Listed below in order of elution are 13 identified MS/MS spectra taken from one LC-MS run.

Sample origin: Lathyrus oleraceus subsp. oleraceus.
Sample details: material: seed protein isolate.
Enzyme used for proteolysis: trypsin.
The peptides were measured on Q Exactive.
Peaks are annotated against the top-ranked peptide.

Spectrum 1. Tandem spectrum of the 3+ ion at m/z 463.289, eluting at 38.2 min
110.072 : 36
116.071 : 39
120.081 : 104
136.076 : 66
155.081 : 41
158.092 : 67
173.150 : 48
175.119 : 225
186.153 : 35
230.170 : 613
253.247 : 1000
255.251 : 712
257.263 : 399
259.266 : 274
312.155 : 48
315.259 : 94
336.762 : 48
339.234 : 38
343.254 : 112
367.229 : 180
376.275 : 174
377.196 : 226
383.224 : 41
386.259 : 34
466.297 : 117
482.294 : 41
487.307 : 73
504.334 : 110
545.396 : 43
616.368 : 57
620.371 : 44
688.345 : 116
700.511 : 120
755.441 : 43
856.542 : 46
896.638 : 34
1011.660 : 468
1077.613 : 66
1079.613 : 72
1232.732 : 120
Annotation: 175.119: y1, 377.196: y3, 688.345: y6, 343.254: b1, 700.511: b2, 896.638: b4, 1011.660: b5, 158.092: y1-NH3, 315.259: a1, 312.155: internal-PVD, 230.170: tag ion
Shortlist:
#1 [TMT6plex]-IK[TMT6plex]PVDAMR (confidence 0.99)
Modifications: a TMT 6/10/11-plex tag on the N-terminus and a TMT 6/10/11-plex tag on K2
Protein match: soluble epoxide hydrolase (KIW84_030575, A0A9D4XSR8)
Order not fixed by the main ion series: P3-V4, A6-M7

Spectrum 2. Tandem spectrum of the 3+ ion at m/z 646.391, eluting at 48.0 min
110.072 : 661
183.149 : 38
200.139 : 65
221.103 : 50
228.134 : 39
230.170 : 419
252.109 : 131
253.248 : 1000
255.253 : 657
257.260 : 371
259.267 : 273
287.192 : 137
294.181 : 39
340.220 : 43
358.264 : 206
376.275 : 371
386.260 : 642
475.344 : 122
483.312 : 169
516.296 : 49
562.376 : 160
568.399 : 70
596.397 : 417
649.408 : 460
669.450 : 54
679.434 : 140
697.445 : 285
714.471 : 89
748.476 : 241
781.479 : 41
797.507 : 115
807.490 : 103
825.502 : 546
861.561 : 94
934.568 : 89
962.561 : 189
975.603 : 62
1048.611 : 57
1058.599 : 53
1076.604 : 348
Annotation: 376.275: y1, 475.344: y2, 562.376: y3, 649.408: y4, 748.476: y5, 861.561: y6, 975.603: y7, 287.192: b1, 386.260: b2, 483.312: b3, 596.397: b4, 697.445: b5, 825.502: b6, 962.561: b7, 1076.604: b8, 679.434: b5-H2O, 807.490: b6-H2O, 1058.599: b8-H2O, 358.264: a2, 568.399: a4, 669.450: a5, 797.507: a6, 934.568: a7, 1048.611: a8, 200.139: internal-NL-CO, 228.134: internal-NL, 252.109: internal-HN, 110.072: immonium H, 230.170: tag ion
Shortlist:
#1 [TMT6plex]-GVPLTQHNLVSSVK[TMT6plex] (confidence 0.99)
Modifications: a TMT 6/10/11-plex tag on the N-terminus and a TMT 6/10/11-plex tag on K14
Protein match: Oxalate--CoA ligase (KIW84_012863, A0A9D5GWX9)
Order not fixed by the main ion series: none

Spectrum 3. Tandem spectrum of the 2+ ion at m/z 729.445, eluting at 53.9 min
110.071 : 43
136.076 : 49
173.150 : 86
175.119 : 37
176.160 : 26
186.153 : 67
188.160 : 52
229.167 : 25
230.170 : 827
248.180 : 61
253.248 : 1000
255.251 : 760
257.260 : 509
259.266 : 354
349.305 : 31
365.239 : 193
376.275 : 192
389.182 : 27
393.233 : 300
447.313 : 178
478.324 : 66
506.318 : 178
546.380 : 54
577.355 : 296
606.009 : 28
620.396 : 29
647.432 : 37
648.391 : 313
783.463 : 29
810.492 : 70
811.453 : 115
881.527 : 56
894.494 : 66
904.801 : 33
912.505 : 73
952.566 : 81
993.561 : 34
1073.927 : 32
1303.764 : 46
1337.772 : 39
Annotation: 376.275: y1, 447.313: y2, 546.380: y3, 647.432: y4, 810.492: y5, 881.527: y6, 952.566: y7, 393.233: b1, 506.318: b2, 577.355: b3, 648.391: b4, 811.453: b5, 912.505: b6, 894.494: b6-H2O, 993.561: b7-H2O, 365.239: a1, 478.324: a2, 620.396: a4, 783.463: a5, 136.076: immonium Y, 230.170: tag ion
Shortlist:
#1 [TMT6plex]-YLAAYTVAK[TMT6plex] (confidence 0.99)
Modifications: a TMT 6/10/11-plex tag on the N-terminus and a TMT 6/10/11-plex tag on K9
Protein match: (+)-neomenthol dehydrogenase-like (KIW84_045175, A0A9D5AWV4)
Order not fixed by the main ion series: none

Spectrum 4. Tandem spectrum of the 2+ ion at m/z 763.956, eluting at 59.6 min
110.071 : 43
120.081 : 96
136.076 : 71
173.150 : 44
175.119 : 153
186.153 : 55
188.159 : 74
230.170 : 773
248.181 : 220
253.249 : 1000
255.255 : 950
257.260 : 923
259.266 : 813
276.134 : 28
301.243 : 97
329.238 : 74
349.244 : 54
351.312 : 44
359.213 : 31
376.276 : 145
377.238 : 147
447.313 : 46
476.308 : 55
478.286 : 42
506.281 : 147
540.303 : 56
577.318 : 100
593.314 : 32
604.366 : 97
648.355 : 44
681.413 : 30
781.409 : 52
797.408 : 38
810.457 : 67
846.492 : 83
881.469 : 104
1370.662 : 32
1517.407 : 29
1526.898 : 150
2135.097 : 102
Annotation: 376.276: y1, 447.313: y2, 681.413: y4, 810.457: y5, 329.238: b1, 476.308: b2, 604.366: b3, 846.492: b5, 301.243: a1, 1526.898: precursor, 120.081: immonium F, 136.076: immonium Y, 230.170: tag ion
Shortlist:
#1 [TMT6plex]-VFQIEYAAK[TMT6plex] (confidence 0.90)
Modifications: a TMT 6/10/11-plex tag on the N-terminus and a TMT 6/10/11-plex tag on K9
Protein match: Proteasome subunit alpha type (KIW84_012258, A0A9D5BHA0)
Order not fixed by the main ion series: Y6-A7

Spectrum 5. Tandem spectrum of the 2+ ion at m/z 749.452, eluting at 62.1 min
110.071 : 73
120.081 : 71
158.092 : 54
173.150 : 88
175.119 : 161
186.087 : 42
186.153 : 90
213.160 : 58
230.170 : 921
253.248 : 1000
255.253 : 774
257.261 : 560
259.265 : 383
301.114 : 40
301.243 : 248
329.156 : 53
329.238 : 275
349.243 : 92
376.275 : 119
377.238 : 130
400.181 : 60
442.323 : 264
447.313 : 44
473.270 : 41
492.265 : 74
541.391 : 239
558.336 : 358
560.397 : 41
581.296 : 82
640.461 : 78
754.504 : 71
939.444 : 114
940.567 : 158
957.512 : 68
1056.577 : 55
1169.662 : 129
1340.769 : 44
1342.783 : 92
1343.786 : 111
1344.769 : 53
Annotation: 175.119: y1, 558.336: y5, 957.512: y9, 1056.577: y10, 1169.662: y11, 329.238: b1, 442.323: b2, 541.391: b3, 640.461: b4, 754.504: b5, 940.567: b7, 158.092: y1-NH3, 329.156: y3-NH3, 301.243: a1, 301.114: internal-NAD, 400.181: internal-VNAD, 230.170: tag ion
Shortlist:
#1 [TMT6plex]-VLVVNADVLGNR (confidence 0.99)
Modifications: a TMT 6/10/11-plex tag on the N-terminus
Protein match: Calcium-dependent phosphotriesterase superfamily protein (KIW84_064410, A0A9D4WA56)
Order not fixed by the main ion series: A6-D7, V8-N11

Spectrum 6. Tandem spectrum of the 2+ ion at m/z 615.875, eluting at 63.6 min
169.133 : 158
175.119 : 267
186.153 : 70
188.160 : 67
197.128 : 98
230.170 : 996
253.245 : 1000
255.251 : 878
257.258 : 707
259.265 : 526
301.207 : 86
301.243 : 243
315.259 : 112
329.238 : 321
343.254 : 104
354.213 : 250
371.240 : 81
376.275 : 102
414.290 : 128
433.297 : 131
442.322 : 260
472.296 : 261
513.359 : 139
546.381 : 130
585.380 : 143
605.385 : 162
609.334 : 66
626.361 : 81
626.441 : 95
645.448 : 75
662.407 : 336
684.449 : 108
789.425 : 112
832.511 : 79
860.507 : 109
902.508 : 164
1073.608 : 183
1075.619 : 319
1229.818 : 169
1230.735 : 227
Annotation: 175.119: y1, 371.240: y3, 626.361: y6, 789.425: y7, 902.508: y8, 329.238: b1, 442.322: b2, 605.385: b3, 662.407: b4, 860.507: b6, 354.213: y3-NH3, 609.334: y6-NH3, 301.243: a1, 832.511: a6, 1230.735: precursor, 230.170: tag ion
Shortlist:
#1 [TMT6plex]-VLYGPTPVR (confidence 0.99)
Modifications: a TMT 6/10/11-plex tag on the N-terminus
Order not fixed by the main ion series: P5-T6, P7-V8

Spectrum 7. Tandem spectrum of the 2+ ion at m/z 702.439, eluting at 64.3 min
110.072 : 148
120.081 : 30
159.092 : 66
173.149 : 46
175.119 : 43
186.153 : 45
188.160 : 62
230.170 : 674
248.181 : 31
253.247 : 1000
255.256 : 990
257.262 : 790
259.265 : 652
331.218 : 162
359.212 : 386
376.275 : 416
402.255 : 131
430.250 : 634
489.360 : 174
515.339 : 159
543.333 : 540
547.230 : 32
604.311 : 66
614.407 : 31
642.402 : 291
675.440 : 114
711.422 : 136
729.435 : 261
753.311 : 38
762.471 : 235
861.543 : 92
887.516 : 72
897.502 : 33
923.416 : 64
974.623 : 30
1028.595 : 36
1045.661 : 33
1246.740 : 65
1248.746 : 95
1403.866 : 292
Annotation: 376.275: y1, 489.360: y2, 675.440: y3, 762.471: y4, 861.543: y5, 974.623: y6, 1045.661: y7, 359.212: b1, 430.250: b2, 543.333: b3, 642.402: b4, 729.435: b5, 1028.595: b7, 711.422: b5-H2O, 897.502: b6-H2O, 331.218: a1, 402.255: a2, 515.339: a3, 614.407: a4, 1403.866: precursor, 159.092: immonium W, 230.170: tag ion
Shortlist:
#1 [TMT6plex]-EAIVSWIK[TMT6plex] (confidence 0.99)
Modifications: a TMT 6/10/11-plex tag on the N-terminus and a TMT 6/10/11-plex tag on K8
Protein match: Protein disulfide-isomerase (KIW84_057702, A0A9D4X3V5)
Order not fixed by the main ion series: none

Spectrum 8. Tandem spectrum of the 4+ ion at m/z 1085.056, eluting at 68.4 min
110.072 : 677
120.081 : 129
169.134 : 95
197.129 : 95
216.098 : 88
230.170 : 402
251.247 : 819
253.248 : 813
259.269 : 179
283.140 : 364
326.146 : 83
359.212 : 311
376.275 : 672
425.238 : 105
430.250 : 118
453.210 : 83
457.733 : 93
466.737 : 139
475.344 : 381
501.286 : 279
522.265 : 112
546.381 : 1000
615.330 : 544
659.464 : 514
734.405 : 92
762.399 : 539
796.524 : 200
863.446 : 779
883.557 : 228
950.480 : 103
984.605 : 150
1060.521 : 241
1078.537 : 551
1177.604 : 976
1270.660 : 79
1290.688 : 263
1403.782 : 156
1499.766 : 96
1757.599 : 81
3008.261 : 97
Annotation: 376.275: y1, 475.344: y2, 546.381: y3, 659.464: y4, 796.524: y5, 883.557: y6, 984.605: y7, 1270.660: y9, 359.212: b1, 430.250: b2, 501.286: b3, 615.330: b4, 762.399: b5, 863.446: b6, 950.480: b7, 1078.537: b8, 1177.604: b9, 1290.688: b10, 1403.782: b11, 1060.521: b8-H2O, 734.405: a5, 169.134: internal-PV-CO, 197.129: internal-PV, 216.098: internal-SQ, 283.140: internal-PGQ, 326.146: internal-HTS, 425.238: internal-PVLD, 110.072: immonium H, 120.081: immonium F, 230.170: tag ion
Shortlist:
#1 [+229.1629]-EAANFTSQVIIMNHPGQIGNGYAPVLDC[+45.9877]HTSHIAVK[+229.1629] (confidence 0.90)

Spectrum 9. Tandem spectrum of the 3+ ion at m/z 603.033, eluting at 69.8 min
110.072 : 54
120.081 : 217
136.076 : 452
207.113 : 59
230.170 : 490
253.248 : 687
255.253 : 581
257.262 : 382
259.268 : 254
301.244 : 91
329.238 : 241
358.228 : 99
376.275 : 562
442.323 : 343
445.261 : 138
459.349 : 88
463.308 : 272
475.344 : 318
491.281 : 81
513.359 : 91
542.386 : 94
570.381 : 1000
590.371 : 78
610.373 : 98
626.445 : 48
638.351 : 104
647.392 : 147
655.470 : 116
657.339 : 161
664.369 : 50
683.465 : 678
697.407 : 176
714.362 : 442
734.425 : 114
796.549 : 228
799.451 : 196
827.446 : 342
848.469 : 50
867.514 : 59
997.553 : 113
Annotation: 376.275: y1, 475.344: y2, 590.371: y3, 647.392: y4, 734.425: y5, 848.469: y6, 329.238: b1, 442.323: b2, 570.381: b3, 683.465: b4, 796.549: b5, 301.244: a1, 542.386: a3, 655.470: a4, 136.076: immonium Y, 230.170: tag ion
Shortlist:
#1 [TMT6plex]-VIQLLYNSGDVK[TMT6plex] (confidence 0.99)
Modifications: a TMT 6/10/11-plex tag on the N-terminus and a TMT 6/10/11-plex tag on K12
Protein match: Nudix hydrolase 3 (KIW84_040839, A0A9D4X8K8)
Order not fixed by the main ion series: none

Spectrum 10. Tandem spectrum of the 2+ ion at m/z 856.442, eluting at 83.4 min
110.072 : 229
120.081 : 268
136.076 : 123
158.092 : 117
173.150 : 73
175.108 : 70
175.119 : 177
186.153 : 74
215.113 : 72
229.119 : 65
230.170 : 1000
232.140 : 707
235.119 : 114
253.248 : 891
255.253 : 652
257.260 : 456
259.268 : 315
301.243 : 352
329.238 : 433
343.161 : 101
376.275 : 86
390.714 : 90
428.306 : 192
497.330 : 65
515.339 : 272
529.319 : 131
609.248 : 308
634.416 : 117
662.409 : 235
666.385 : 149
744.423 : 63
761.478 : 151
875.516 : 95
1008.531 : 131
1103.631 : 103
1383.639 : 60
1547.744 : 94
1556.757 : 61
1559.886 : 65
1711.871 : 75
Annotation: 175.119: y1, 232.140: y2, 609.248: y5, 1383.639: y13, 329.238: b1, 428.306: b2, 515.339: b3, 662.409: b4, 761.478: b5, 875.516: b7, 1103.631: b9, 158.092: y1-NH3, 215.113: y2-NH3, 497.330: b3-H2O, 301.243: a1, 634.416: a4, 1711.871: precursor, 229.119: internal-LD, 343.161: internal-GGLD, 120.081: immonium F, 230.170: tag ion
Shortlist:
#1 [+229.1629]-VVSFVGGLDLC[+45.9877]DGR (confidence 0.90)
Protein match: Phospholipase D (KIW84_077038, A0A9D5A072)

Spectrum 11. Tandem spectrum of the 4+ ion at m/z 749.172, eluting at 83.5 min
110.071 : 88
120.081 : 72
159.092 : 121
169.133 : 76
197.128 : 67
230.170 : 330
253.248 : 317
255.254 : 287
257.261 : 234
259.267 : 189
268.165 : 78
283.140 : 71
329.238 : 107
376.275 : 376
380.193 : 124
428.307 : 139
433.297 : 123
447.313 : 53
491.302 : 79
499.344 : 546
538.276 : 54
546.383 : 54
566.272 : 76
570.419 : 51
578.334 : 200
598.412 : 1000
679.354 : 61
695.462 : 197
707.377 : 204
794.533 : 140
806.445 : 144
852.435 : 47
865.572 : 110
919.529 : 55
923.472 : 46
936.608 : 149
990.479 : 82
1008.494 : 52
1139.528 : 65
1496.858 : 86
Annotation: 376.275: y1, 491.302: y2, 578.334: y3, 707.377: y4, 806.445: y5, 919.529: y6, 329.238: b1, 428.307: b2, 499.344: b3, 598.412: b4, 695.462: b5, 794.533: b6, 865.572: b7, 936.608: b8, 923.472: y16-H2O^2+, 570.419: a4, 169.133: internal-VP-CO, 197.128: internal-VP, 268.165: internal-AVP, 283.140: internal-PGQ, 380.193: internal-PPGQ, 566.272: internal-PPGQW, 679.354: internal-PPGQWI, 159.092: immonium W, 230.170: tag ion
Shortlist:
#1 [TMT6plex]-VVAVPVAAPPGQWIGAGGSMIVESDK[TMT6plex] (confidence 0.99)
Modifications: a TMT 6/10/11-plex tag on the N-terminus and a TMT 6/10/11-plex tag on K26
Protein match: CBS domain-containing protein (KIW84_058323, A0A9D4X4N2)
Order not fixed by the main ion series: P9-M20

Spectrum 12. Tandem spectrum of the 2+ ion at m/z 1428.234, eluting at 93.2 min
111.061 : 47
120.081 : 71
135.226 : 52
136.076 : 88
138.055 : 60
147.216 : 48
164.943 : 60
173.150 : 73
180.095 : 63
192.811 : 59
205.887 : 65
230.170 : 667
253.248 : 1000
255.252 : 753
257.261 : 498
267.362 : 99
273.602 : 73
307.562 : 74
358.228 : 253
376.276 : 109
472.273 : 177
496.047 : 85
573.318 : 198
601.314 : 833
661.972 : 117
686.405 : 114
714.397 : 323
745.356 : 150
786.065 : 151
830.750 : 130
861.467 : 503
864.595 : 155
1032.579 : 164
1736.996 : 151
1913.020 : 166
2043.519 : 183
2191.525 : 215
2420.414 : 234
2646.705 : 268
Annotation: 376.276: y1, 745.356: y4, 358.228: b1, 472.273: b2, 601.314: b3, 714.397: b4, 861.467: b5, 573.318: a3, 686.405: a4, 120.081: immonium F, 136.076: immonium Y, 230.170: tag ion
Shortlist:
#1 [+229.1629]-QNELFVAAEGLYTGQFIYC[+45.9877]GK[+229.1629] (confidence 0.90)
Protein match: 60S ribosomal protein L8-3 (KIW84_033644, A0A9D4XWB9)

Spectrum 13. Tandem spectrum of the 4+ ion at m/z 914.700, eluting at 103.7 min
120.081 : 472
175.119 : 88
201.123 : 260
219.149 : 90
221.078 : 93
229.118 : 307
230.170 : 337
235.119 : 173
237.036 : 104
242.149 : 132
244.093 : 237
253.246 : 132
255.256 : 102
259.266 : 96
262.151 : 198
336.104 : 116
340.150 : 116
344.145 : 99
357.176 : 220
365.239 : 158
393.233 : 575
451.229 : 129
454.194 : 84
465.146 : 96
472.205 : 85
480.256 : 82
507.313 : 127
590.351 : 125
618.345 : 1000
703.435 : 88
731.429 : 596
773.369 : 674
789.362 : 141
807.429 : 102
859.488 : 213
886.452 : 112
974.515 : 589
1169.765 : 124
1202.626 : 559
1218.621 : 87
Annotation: 175.119: y1, 262.151: y2, 773.369: y6, 886.452: y7, 393.233: b1, 618.345: b3, 731.429: b4, 859.488: b5, 974.515: b6, 1202.626: b8, 365.239: a1, 590.351: a3, 703.435: a4, 201.123: internal-DL-CO, 229.118: internal-DL, 235.119: internal-PH, 237.036: internal-SC[+45.9877], 242.149: internal-QL, 244.093: internal-QD, 336.104: internal-VSC[+45.9877], 344.145: internal-DLD, 357.176: internal-LQD, 465.146: internal-SC[+45.9877]VE, 472.205: internal-QDLD, 120.081: immonium F, 230.170: tag ion
Shortlist:
#1 [+229.1629]-YPQLQDLDLFVSC[+45.9877]VEINEGALM[+15.9949]LPHYNSR (confidence 0.90)